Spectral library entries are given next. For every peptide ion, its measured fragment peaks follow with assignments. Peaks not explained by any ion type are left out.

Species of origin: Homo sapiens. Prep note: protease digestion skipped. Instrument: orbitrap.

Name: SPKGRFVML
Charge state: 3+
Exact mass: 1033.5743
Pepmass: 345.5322
#mass | Rel. Int. [%] | ion
772.446 | 90 | b7
744.449 | 100 | a7
685.412 | 31 | int. PKGRFV
673.374 | 31 | b6
586.349 | 2 | int. PKGRF
526.312 | 1 | b5
460.267 | 4 | int. GRFV
452.245 | 6 | b8²⁺
263.658 | 9 | b5²⁺
226.154 | 2 | int. PK
185.092 | 8 | b2
157.097 | 17 | b3²⁺
132.102 | 41 | y1
120.081 | 22 | imm F
104.053 | 37 | imm M
86.097 | 87 | imm L/I
84.082 | 6 | imm K-NH3
72.080 | 12 | imm V
$$$$
Match confidence: secure

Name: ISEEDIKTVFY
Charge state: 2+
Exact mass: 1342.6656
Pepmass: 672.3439
#mass | Rel. Int. [%] | ion
1230.591 | 10 | y10
1015.535 | 4 | b9
1014.494 | 4 | y8
916.461 | 8 | b8
898.453 | 5 | b8-H2O
885.455 | 7 | y7
815.417 | 6 | b7
770.449 | 4 | y6
657.363 | 12 | y5
574.234 | 13 | b5
556.225 | 6 | b5-H2O
476.285 | 10 | int. KTVF
461.152 | 11 | int. SEED
459.206 | 4 | b4
441.195 | 4 | b4-H2O
329.149 | 31 | y2
312.156 | 9 | b3-H2O
217.082 | 11 | int. SE
201.123 | 25 | b2
189.086 | 5 | int. SE-CO
183.113 | 10 | b2-H2O
182.081 | 57 | y1
173.129 | 27 | a2
136.076 | 100 | imm Y
120.081 | 80 | imm F
102.056 | 12 | imm E
$$$$
Match confidence: secure

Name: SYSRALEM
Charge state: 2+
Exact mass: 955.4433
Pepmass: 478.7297
#mass | Rel. Int. [%] | ion
807.397 | 40 | b7
779.401 | 22 | a7
706.354 | 83 | y6
688.343 | 9 | y6-H2O
678.355 | 34 | b6
565.270 | 13 | b5
494.236 | 8 | b4
261.090 | 22 | y2-H2O
251.102 | 7 | b2
223.108 | 100 | a2
150.058 | 55 | y1
136.076 | 55 | imm Y
104.053 | 21 | imm M
102.055 | 14 | imm E
86.097 | 77 | imm L/I
84.045 | 11 | imm E-H2O
$$$$
Match confidence: secure

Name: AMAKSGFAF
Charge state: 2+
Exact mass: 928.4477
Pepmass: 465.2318
#mass | Rel. Int. [%] | ion
764.373 | 4 | b8
736.381 | 1 | a8
727.376 | 38 | y7
693.340 | 16 | b7
665.340 | 3 | a7
656.342 | 9 | y6
546.272 | 2 | b6
528.250 | 3 | y5
420.225 | 7 | int. KSGF
402.215 | 3 | b4
363.165 | 20 | int. SGFA
292.129 | 14 | int. SGF
276.134 | 2 | int. GFA
274.119 | 2 | b3
237.123 | 19 | y2
219.112 | 2 | y2-H2O
203.085 | 22 | b2
200.139 | 8 | int. AK
175.090 | 53 | a2
166.086 | 91 | y1
120.081 | 100 | imm F
84.081 | 46 | imm K-NH3
$$$$
Match confidence: secure

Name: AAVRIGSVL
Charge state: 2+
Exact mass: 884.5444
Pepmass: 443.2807
#mass | Rel. Int. [%] | ion
754.454 | 54 | b8
743.476 | 26 | y7
736.441 | 4 | b8-H2O
726.462 | 82 | a8
655.387 | 80 | b7
644.411 | 9 | y6
637.376 | 41 | b7-H2O
627.393 | 14 | a7
568.355 | 6 | b6
511.334 | 1 | b5
483.338 | 3 | a5
398.251 | 11 | b4
381.223 | 2 | b4-NH3
319.195 | 1 | b7-H2O²⁺
231.169 | 6 | y2
187.107 | 2 | int. SV
159.113 | 5 | int. SV-CO
143.082 | 16 | b2
132.102 | 80 | y1
115.087 | 24 | a2
86.097 | 94 | imm L/I
72.082 | 100 | imm V
$$$$
Match confidence: secure